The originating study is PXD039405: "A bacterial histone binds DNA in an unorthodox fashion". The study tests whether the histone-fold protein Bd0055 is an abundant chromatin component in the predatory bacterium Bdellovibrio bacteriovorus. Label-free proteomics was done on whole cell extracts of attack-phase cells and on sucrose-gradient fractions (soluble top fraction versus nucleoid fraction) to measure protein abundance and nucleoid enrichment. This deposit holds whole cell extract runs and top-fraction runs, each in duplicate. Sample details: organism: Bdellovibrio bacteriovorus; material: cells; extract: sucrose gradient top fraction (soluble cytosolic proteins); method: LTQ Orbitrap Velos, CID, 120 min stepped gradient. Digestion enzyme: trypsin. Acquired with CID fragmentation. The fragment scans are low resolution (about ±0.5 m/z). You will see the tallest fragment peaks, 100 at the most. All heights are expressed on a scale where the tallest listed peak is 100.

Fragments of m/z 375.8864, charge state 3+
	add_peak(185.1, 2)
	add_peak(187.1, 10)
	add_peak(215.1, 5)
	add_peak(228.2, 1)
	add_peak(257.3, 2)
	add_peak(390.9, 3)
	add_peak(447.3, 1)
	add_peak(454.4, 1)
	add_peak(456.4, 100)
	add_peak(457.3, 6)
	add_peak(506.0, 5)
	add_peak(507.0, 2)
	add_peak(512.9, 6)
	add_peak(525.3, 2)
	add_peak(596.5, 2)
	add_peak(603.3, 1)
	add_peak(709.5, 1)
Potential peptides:
1. TLMAIAAGLHK (near certain)
Molecular formula: C50H88N14O13S
Calculated monoisotopic mass: 1124.6376 Da
Bond coverage: 6 of 10
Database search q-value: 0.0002
Neutral mass: 1124.637 Da
Order not shown by the fragments: G8-K11
Assigned peaks: {"y9²⁺": 456.4, "a2": 187.1, "y10²⁺": 512.9, "b2": 215.1, "y8²⁺": 390.9, "y6": 596.5, "y4": 454.4, "y7": 709.5}